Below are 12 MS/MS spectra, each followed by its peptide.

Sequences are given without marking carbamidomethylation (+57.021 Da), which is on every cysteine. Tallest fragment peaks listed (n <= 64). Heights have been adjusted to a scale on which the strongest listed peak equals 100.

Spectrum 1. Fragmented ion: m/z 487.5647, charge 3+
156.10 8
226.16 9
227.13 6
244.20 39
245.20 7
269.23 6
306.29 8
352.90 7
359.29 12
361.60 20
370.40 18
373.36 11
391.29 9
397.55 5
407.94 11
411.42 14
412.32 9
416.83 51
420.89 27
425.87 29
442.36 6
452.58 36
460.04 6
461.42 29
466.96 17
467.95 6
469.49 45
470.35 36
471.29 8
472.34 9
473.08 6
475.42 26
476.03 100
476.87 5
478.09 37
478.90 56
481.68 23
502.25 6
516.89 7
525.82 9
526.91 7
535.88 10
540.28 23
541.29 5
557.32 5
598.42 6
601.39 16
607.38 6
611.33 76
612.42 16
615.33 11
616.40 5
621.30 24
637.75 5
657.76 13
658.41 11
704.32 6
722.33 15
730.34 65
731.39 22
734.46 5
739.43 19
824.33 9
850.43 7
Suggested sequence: KMMTETQAEYTK (firm, 99%)
Explained intensity: 39%
Precursor neutral mass: 1459.672 Da
Matched peaks: y5++ = 306.29, y6++ = 370.40, b3 = 391.29, b7-H2O++ = 416.83, y7++ = 420.89, b7++ = 425.87, b8++ = 461.42, precursor-H2O+++ = 481.68, b9-H2O++ = 516.89, b9++ = 525.82, y9++ = 535.88, y4 = 540.28, y4 iso1 = 541.29, b10-H2O++ = 598.42, y10++ = 601.39, b10++ = 607.38, y5 = 611.33, y5 iso1 = 612.42, b5 = 621.30, b11++ or y11-H2O++ = 657.76, b6-H2O = 704.32, b6 = 722.33, y6 = 739.43, b7 = 850.43

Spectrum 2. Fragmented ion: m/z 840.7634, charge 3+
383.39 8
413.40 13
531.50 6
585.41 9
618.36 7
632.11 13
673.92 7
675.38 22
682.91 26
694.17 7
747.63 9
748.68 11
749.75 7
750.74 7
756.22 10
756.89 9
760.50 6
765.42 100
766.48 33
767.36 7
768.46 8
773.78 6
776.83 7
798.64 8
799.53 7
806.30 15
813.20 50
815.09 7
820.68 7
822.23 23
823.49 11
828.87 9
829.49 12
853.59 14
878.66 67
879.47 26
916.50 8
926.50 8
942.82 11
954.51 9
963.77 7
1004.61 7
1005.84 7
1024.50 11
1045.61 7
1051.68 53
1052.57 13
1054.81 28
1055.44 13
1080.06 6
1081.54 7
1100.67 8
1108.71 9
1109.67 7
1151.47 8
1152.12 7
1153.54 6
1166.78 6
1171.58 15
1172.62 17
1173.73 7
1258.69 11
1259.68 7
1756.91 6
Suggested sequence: VELAPWNDVFSPSSILPASFTSR (good, 90%)
Explained intensity: 47%
Source protein: Alpha-crystallin B chain (CGI_10012084, K1PS84)
Taxon: Magallana gigas
Precursor neutral mass: 2519.268 Da
Matched peaks: y7++ = 383.39, b4 = 413.40, y12++ = 632.11, y13++ = 675.38, y7 = 765.42, y7 iso1 = 766.48, y15++ = 798.64, b15-H2O++ = 813.20, b15++ = 822.23, y8 or b16++ = 878.66, b9 = 1024.50, y19-H2O++ = 1045.61, y19++ = 1054.81, b10-H2O = 1153.54, b10 = 1171.58, b11 = 1258.69, b11 iso1 = 1259.68

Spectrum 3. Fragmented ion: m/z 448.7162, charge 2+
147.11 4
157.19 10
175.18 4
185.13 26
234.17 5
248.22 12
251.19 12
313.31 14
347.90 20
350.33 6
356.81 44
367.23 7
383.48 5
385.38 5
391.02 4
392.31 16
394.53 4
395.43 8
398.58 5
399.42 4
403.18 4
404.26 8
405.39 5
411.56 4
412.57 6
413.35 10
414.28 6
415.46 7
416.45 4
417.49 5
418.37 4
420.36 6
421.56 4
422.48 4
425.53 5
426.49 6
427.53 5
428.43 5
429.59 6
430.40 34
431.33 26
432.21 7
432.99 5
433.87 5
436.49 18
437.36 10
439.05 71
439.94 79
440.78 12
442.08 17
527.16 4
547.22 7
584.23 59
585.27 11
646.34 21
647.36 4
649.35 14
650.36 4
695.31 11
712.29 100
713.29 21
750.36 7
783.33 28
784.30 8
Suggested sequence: IAQGCGYK (firm, 99%)
Explained intensity: 50%
Precursor neutral mass: 895.418 Da
Matched peaks: y1 = 147.11, a2 = 157.19, b2 = 185.13, b3 = 313.31, y6++ = 356.81, y3 = 367.23, y7++ = 392.31, precursor-H2O++ = 439.94, y4 = 527.16, y5 = 584.23, y5 iso1 = 585.27, y6-NH3 = 695.31, y6 = 712.29, y6 iso1 = 713.29, b7 = 750.36, y7 = 783.33, y7 iso1 = 784.30

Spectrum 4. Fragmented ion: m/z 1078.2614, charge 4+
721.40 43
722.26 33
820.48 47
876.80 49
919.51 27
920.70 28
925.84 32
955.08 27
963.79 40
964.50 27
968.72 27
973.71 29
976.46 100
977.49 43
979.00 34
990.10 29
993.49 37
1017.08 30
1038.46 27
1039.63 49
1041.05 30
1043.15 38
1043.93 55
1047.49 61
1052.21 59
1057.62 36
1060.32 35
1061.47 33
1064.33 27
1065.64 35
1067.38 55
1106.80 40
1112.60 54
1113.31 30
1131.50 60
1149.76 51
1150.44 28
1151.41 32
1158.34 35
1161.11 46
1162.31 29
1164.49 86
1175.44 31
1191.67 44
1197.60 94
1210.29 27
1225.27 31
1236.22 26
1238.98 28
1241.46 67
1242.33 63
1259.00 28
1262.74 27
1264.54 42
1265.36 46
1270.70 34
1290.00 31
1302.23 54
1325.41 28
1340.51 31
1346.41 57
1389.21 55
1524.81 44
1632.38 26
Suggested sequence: HTHDNIDTAADNTMDVVQDLLQSLEEAASQAGVVNSMIEK (good, 90%)
Explained intensity: 30%
Precursor neutral mass: 4309.016 Da
Matched peaks: y6 = 721.40, y7 = 820.48, y8 = 919.51, y9 = 976.46, y9 iso1 = 977.49, b18++ = 990.10, b28+++ = 1017.08, y10 = 1047.49, b32+++ = 1131.50, b33+++ = 1164.49, y11 = 1175.44, b11 = 1191.67, y12 = 1262.74, b36+++ = 1264.54, b25++ = 1389.21, b28++ = 1524.81, b30++ = 1632.38

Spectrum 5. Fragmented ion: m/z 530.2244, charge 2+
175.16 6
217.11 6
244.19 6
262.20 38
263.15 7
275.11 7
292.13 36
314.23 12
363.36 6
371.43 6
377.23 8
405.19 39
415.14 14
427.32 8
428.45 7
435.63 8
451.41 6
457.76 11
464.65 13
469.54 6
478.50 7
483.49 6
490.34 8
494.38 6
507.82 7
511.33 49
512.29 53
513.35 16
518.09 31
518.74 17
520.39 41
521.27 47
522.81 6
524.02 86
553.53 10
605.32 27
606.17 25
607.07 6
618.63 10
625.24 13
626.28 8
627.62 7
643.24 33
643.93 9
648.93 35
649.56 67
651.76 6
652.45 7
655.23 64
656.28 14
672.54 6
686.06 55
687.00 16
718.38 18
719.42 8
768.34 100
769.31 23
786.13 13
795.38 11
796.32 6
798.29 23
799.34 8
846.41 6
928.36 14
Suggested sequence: MCLMFDSR (firm, 99%)
Explained intensity: 34%
Precursor neutral mass: 1058.434 Da
Matched peaks: y1 = 175.16, y2-H2O = 244.19, y2 = 262.20, b2 = 292.13, b3 = 405.19, y7++ = 464.65, precursor-H2O++ = 521.27, y5 = 655.23, y5 iso1 = 656.28, y6 = 768.34, y6 iso1 = 769.31, b6 = 798.29, b6 iso1 = 799.34, y7 = 928.36

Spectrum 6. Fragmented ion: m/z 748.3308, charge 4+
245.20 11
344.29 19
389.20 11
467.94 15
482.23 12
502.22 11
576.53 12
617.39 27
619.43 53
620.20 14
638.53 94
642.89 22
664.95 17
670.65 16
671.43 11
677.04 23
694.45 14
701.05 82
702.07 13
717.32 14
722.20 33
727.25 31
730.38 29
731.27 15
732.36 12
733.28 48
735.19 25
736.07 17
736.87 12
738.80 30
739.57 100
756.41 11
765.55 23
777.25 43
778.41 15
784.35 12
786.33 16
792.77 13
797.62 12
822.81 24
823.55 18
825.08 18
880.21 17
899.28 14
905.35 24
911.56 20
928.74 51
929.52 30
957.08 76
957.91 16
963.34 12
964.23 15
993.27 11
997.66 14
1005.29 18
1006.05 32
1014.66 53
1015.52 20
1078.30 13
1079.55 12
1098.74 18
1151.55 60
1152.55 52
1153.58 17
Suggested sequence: CVELDCWDGPNDEPIIYHGHTFTSK (firm, 99%)
Explained intensity: 35%
Source protein: Phosphoinositide phospholipase C (CGI_10013004, K1PZR1)
Taxon: Magallana gigas
Precursor neutral mass: 2989.294 Da
Matched peaks: y4 = 482.23, b4 = 502.22, y16+++ = 619.43, y17+++ = 638.53, y12++ = 701.05, b12-H2O++ = 722.20, y13++ = 765.55, y7 or b6 = 777.25, y14++ = 822.81, y16++ = 928.74, y17++ = 957.08, b7 = 963.34, y18++ = 1014.66, b8 = 1078.30

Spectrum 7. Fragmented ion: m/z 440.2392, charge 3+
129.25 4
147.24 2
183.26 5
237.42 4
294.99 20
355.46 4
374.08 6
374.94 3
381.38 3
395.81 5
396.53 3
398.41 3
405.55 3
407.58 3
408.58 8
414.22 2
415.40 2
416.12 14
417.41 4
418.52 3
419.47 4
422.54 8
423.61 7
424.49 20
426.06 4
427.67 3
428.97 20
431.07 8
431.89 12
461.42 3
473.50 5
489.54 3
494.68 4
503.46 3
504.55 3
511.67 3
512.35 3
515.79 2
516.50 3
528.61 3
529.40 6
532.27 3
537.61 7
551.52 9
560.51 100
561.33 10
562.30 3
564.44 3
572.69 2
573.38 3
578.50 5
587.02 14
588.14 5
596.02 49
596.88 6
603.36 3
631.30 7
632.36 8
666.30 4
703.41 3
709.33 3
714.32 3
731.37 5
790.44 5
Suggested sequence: KAPTMSDDKVVK (firm, 99%)
Explained intensity: 45%
Precursor neutral mass: 1317.696 Da
Matched peaks: y1 = 147.24, y5++ = 294.99, b4 = 398.41, y4 = 473.50, b5 = 529.40, y10-H2O++ = 551.52, y10++ = 560.51, b11++ or y11-H2O++ = 587.02, y11++ = 596.02, y6 = 703.41, b7 = 731.37, y7 = 790.44

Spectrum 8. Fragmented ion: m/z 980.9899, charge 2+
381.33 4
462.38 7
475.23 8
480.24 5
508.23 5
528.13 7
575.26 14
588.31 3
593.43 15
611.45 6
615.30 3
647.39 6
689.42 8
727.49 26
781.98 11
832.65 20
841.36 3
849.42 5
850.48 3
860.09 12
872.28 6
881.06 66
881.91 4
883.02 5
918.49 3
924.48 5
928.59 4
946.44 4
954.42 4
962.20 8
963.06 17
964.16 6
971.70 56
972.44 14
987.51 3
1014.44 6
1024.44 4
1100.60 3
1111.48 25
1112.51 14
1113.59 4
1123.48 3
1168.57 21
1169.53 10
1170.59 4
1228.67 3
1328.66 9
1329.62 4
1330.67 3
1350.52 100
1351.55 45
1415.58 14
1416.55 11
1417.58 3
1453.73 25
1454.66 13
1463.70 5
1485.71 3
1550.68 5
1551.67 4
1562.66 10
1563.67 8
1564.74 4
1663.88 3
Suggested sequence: QIGVFSCGPPPMTLNVDK with an M+1 precursor (good, 90%)
Explained intensity: 38%
Precursor neutral mass: 1959.965 Da (M+1 peak)
Matched peaks: b4-NH3 = 381.33, y4 = 475.23, b5-NH3 = 528.13, y5 = 588.31, b6-NH3 = 615.30, y6 = 689.42, y14++ = 781.98, b8 = 849.42, b8 iso1 = 850.48, y16++ = 860.09, a9 = 918.49, b9-H2O = 928.59, b9 = 946.44, precursor-H2O++ = 971.70, precursor-NH3++ = 972.44, y9 = 1014.44, y10 = 1111.48, y10 iso1 = 1112.51, b11-NH3 = 1123.48, y11 = 1168.57, y11 iso1 = 1169.53, y12 = 1328.66, y12 iso1 = 1329.62, y13 = 1415.58, y13 iso1 = 1416.55, b14 = 1485.71, y14 = 1562.66, y14 iso1 = 1563.67

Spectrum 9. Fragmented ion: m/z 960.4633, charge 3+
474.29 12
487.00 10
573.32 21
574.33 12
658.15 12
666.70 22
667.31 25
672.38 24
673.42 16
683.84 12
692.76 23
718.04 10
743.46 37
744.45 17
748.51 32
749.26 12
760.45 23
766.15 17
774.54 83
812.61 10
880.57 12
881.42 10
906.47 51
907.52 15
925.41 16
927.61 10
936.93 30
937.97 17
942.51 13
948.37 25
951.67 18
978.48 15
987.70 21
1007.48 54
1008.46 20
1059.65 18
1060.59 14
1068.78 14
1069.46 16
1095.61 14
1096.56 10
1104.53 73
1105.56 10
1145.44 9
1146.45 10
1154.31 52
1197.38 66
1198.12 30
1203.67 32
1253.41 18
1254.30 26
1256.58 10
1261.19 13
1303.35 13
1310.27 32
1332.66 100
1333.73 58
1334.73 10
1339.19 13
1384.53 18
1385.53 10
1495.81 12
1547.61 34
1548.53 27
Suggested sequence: NCVIWGNHSSTQYPDLTYAVVNVGGK (firm, 99%)
Explained intensity: 69%
Source protein: Malate dehydrogenase (CGI_10015642, K1PU26)
Taxon: Magallana gigas
Precursor neutral mass: 2878.368 Da
Matched peaks: y5 = 474.29, y6 = 573.32, y13++ = 667.31, y7 = 672.38, b12++ = 692.76, y8 = 743.46, y8 iso1 = 744.45, y14++ = 748.51, b13++ = 774.54, y15++ = 812.61, b15++ = 880.57, y9 = 906.47, y9 iso1 = 907.52, b16++ = 936.93, b17-H2O++ = 978.48, b17++ = 987.70, y10 = 1007.48, y10 iso1 = 1008.46, b18++ = 1069.46, b19++ or y21++ = 1104.53, b20++ = 1154.31, y22++ = 1197.38, b21++ = 1203.67, b11 = 1256.58, y24++ = 1303.35, b23++ = 1310.27, y13 = 1332.66, y13 iso1 = 1333.73, b12 = 1384.53, b12 iso1 = 1385.53, y14 = 1495.81, b13 = 1547.61, b13 iso1 = 1548.53

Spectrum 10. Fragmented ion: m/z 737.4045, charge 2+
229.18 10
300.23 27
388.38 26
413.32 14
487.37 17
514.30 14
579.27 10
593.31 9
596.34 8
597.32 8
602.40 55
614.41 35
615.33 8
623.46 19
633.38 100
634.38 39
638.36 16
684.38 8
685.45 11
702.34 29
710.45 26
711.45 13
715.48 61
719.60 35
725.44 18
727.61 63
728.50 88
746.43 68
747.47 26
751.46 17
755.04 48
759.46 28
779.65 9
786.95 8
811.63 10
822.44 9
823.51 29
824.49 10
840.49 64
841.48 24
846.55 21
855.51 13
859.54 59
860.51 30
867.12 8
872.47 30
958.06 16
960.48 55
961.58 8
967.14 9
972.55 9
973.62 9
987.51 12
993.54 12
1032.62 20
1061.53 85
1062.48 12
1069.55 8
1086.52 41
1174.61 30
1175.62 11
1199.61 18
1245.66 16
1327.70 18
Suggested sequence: DLALTNMIDVLQK (firm, 99%)
Explained intensity: 44%
Precursor neutral mass: 1472.794 Da
Matched peaks: b2 = 229.18, b3 = 300.23, y3 = 388.38, b4 = 413.32, y4 = 487.37, b5 = 514.30, y5 = 602.40, y11++ = 623.46, y6 = 715.48, precursor-H2O++ = 728.50, b7 = 759.46, y7 = 846.55, b8-NH3 = 855.51, b8 = 872.47, y8 = 960.48, y8 iso1 = 961.58, b9 = 987.51, y9 = 1061.53, y9 iso1 = 1062.48, b10-NH3 = 1069.55, b10 = 1086.52, y10 = 1174.61, y10 iso1 = 1175.62, b11 = 1199.61, y11 = 1245.66, b12 = 1327.70

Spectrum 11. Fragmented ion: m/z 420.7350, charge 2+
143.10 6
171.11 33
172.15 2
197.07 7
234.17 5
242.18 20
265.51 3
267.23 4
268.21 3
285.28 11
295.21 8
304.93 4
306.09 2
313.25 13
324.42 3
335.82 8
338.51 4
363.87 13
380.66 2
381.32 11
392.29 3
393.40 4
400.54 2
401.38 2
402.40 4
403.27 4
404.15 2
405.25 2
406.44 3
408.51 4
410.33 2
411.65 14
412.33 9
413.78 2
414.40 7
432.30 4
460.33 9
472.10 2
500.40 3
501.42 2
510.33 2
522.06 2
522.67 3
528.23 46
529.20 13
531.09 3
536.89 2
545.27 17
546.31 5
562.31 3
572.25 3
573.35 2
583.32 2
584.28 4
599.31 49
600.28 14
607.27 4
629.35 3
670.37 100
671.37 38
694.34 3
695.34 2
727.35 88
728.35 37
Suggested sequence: LGAAFFSK (firm, 99%)
Explained intensity: 75%
Precursor neutral mass: 839.455 Da
Matched peaks: a2 = 143.10, b2 = 171.11, y2 = 234.17, b3 = 242.18, b4-H2O = 295.21, b4 = 313.25, y3 = 381.32, precursor-H2O++ = 411.65, a5 = 432.30, b5 = 460.33, y4-H2O = 510.33, y4 = 528.23, y4 iso1 = 529.20, y5 = 599.31, y5 iso1 = 600.28, b6 = 607.27, y6 = 670.37, y6 iso1 = 671.37, b7 = 694.34, y7 = 727.35, y7 iso1 = 728.35

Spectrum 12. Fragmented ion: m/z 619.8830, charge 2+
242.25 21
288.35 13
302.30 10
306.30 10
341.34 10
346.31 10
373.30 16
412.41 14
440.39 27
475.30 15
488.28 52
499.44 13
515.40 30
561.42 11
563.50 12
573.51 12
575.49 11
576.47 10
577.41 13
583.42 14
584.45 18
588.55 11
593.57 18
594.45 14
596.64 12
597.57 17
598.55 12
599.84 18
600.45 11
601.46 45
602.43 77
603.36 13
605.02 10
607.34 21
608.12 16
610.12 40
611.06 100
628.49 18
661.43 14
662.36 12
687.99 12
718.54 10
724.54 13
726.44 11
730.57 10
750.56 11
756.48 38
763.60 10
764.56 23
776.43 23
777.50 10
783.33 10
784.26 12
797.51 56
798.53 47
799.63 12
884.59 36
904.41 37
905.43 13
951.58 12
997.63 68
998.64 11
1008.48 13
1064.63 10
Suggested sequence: LQLQQINILR (firm, 99%)
Explained intensity: 31%
Precursor neutral mass: 1237.751 Da
Matched peaks: b2 = 242.25, y2 = 288.35, y8++ = 499.44, y4 = 515.40, y9++ = 563.50, a5 = 583.42, precursor-H2O++ = 611.06, y5 = 628.49, b6 = 724.54, y6 = 756.48, y7 = 884.59, b8 = 951.58, y8 = 997.63, y8 iso1 = 998.64, b9 = 1064.63

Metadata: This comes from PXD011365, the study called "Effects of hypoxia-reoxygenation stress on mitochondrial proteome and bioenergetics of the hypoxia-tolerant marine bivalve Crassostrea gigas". Sample from Magallana gigas. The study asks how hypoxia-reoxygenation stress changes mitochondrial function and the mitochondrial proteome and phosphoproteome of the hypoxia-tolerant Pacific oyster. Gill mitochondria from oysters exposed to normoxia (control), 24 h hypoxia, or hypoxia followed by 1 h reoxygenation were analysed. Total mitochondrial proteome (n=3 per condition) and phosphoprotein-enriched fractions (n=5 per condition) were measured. The sample was digested using trypsin. Fragments were measured at unit resolution, so match them within 0.5 m/z.